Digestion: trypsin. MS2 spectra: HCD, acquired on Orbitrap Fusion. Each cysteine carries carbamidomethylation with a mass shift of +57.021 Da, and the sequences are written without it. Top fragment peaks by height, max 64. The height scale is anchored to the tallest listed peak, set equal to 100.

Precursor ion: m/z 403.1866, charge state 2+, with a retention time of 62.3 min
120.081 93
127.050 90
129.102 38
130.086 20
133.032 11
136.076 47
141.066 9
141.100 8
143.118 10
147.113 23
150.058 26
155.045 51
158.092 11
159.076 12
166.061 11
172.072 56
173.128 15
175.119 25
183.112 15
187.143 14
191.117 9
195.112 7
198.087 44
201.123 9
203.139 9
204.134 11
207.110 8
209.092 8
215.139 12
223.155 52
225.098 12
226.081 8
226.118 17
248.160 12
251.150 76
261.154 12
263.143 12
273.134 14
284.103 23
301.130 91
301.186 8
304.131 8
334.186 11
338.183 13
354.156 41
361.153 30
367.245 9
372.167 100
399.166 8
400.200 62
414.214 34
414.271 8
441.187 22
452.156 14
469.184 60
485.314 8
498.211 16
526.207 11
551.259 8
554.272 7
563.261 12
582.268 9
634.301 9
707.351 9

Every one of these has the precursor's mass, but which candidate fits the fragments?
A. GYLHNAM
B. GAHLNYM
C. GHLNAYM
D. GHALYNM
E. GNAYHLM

E, GNAYHLM.

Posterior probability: 98%
Fragment assignments: y1 = 150.058, y2 = 263.143, y3 = 400.200, y4 = 563.261, y5 = 634.301, b2 = 172.072, b2-NH3 = 155.045, b3-H2O = 225.098, b3-NH3 = 226.081, b5-NH3 = 526.207, Y immonium = 136.076